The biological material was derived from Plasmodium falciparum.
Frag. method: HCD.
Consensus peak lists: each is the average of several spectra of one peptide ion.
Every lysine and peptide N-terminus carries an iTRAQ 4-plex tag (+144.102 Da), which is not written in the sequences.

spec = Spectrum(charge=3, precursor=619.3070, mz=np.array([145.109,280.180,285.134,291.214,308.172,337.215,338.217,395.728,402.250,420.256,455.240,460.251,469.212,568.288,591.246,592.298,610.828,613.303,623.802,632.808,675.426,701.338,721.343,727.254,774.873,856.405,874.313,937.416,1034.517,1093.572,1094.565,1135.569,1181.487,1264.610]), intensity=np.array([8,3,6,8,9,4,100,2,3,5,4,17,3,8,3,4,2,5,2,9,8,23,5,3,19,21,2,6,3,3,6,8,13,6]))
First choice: YFHETDEDVREK (high, 99%)
Elemental formula: C76[13C]6H122N20[15N]2O27
Calculated monoisotopic mass: 1854.8992 Da
Matched intensity: 87%
From protein: Triosephosphate isomerase (TPI, Q7KQM0)
Residues: 101-112
Order not shown by the fragments: V9-R10
Peaks accounted for:
| m/z | ion |
|---|---|
| 291.21 | y1 +K |
| 420.26 | y2 +E |
| 675.43 | y4 +VR |
| 338.22 | y4²⁺ |
| 395.73 | y5²⁺ +D |
| 460.25 | y6²⁺ +E |
| 1034.52 | y7 +D |
| 1135.57 | y8 +T |
| 568.29 | y8²⁺ |
| 1264.61 | y9 +E |
| 632.81 | y9²⁺ |
| 701.34 | y10²⁺ +H |
| 774.87 | y11²⁺ +F |
| 308.17 | b1 +Y |
| 455.24 | b2 +F |
| 592.30 | b3 +H |
| 721.34 | b4 +E |
| 937.42 | b6 +TD |
| 469.21 | b6²⁺ |
| 1181.49 | b8 +ED |
| 591.25 | b8²⁺ |
| 402.25 | y2-H2O |
| 623.80 | y9-H2O²⁺ |
| 280.18 | a1 |
| 613.30 | precursor-H2O³⁺ |
| 285.13 | int. FH |
| 145.11 | whole tag |